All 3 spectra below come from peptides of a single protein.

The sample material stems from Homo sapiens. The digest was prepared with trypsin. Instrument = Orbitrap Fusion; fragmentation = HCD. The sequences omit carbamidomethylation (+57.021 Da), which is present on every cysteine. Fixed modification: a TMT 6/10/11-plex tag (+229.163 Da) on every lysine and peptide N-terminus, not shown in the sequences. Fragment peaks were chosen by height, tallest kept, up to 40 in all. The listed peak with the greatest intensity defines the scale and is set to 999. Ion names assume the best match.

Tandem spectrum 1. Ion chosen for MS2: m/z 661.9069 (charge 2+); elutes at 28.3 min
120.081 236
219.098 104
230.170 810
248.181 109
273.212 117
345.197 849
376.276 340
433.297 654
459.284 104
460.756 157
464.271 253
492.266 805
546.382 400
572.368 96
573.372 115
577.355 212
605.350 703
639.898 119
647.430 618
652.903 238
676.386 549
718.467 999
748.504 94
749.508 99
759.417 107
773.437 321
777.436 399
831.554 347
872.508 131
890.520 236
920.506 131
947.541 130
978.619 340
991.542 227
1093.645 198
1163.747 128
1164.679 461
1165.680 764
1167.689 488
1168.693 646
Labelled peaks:
ion	m/z
y_1 +K	376.28
y_2 +G	433.30
y_3 +L	546.38
y_4 +T	647.43
y_5 +A	718.47
y_6 +I	831.55
y_7 +F	978.62
b_1 +D	345.20
b_2 +F	492.27
b_3 +I	605.35
b_4 +A	676.39
b_5 +T	777.44
b_6 +L	890.52
b_7 +G	947.54
b_5-H2O	759.42
b_6-H2O	872.51
a_2	464.27
a_3	577.36
prec-H2O^2+	652.90
imm. F	120.08
cleaved tag	230.17
Best match: DFIATLGK (confidence 0.99)

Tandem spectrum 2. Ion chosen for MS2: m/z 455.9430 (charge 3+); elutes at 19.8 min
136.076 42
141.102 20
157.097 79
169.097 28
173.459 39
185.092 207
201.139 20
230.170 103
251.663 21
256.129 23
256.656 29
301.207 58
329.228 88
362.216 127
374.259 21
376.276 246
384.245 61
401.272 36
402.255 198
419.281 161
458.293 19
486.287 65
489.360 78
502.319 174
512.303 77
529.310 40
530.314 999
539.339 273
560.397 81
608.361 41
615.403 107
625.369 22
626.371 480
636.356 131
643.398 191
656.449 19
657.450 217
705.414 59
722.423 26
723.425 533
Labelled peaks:
ion	m/z
y_1 +K	376.28
y_2 +Y	539.34
y_3 +S	626.37
y_4 +P	723.43
y_4^2+	362.22
b_1 +A	301.21
b_2 +T	402.26
b_3 +Q	530.31
b_4 +I	643.40
y_3-H2O	608.36
y_4-H2O	705.41
b_2-H2O	384.25
b_3-H2O	512.30
a_2	374.26
a_3	502.32
a_4	615.40
internal-PS-CO	157.10
internal-PS	185.09
imm. Y	136.08
cleaved tag	230.17
Best match: ATQIPSYK (confidence 0.99)

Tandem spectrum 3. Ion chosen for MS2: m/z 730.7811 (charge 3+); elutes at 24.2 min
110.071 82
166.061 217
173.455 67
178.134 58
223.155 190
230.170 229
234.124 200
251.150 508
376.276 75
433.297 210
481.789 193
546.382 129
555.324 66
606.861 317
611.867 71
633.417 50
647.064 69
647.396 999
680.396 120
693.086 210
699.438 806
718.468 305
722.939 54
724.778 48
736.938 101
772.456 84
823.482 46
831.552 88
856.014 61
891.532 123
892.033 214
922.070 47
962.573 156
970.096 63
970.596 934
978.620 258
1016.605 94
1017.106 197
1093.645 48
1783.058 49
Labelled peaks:
ion	m/z
y_1 +K	376.28
y_2 +G	433.30
y_3 +L	546.38
y_5 +AT	718.47
y_6 +I	831.55
y_7 +F	978.62
y_8 +D	1093.65
y_11^2+ +PYK	856.01
b_6^2+	606.86
b_7^2+ +F	680.40
b_8^2+ +I	736.94
b_9^2+ +A	772.46
prec-H2O^3+	724.78
imm. H	110.07
cleaved tag	230.17
Best match: LHPYKDFIATLGK (confidence 0.99)

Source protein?
Prostatic acid phosphatase (ACP3, P15309).

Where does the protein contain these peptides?
LHPYKDFIATLGK (181-193), DFIATLGK (186-193), ATQIPSYK (274-281).

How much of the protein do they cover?
Coverage by residue: 21 of 386 (5%).